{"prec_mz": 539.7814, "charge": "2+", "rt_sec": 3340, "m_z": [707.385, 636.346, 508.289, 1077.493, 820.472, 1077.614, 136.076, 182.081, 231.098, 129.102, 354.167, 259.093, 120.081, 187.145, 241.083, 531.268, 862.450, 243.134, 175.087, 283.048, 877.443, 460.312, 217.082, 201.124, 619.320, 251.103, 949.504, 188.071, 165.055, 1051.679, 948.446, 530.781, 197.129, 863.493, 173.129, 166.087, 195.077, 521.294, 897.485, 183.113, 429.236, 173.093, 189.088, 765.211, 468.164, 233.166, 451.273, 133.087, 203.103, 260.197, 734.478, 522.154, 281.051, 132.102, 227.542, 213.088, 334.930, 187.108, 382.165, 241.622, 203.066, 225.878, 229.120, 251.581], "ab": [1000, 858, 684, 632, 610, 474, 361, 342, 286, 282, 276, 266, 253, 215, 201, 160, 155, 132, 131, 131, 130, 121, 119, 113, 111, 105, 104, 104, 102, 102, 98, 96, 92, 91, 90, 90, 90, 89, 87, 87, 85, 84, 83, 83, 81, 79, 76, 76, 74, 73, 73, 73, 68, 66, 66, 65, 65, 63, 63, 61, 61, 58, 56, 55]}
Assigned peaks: 182.081 -> y1; 451.273 -> y3; 508.289 -> y4; 636.346 -> y5; 707.385 -> y6; 820.472 -> y7; 949.504 -> y8; 259.093 -> b2; 897.485 -> b8; 619.320 -> y5-NH3; 241.083 -> b2-H2O; 354.167 -> b3-H2O; 231.098 -> a2; 530.781 -> prec-H2O^2+; 531.268 -> prec-NH3^2+; 243.134 -> internal EL; 136.076 -> imm Y
Call: EELAQGRLY (firm, 99%)
Precursor error: +2.6 ppm | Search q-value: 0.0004 | Organism: Homo sapiens | Neutral mass: 1077.548 Da | Residues the ladder does not order: R7-L8

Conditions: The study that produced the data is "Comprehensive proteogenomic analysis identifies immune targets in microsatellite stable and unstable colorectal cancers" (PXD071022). The sample was sourced from Homo sapiens. The sample: material: primary tumor tissue (colon); clinical group: colorectal signet ring cell carcinoma; extract: HLA class I peptides (W6/32 immunoprecipitation). Enzyme: none (no digestion step). Instrument = Orbitrap Ascend.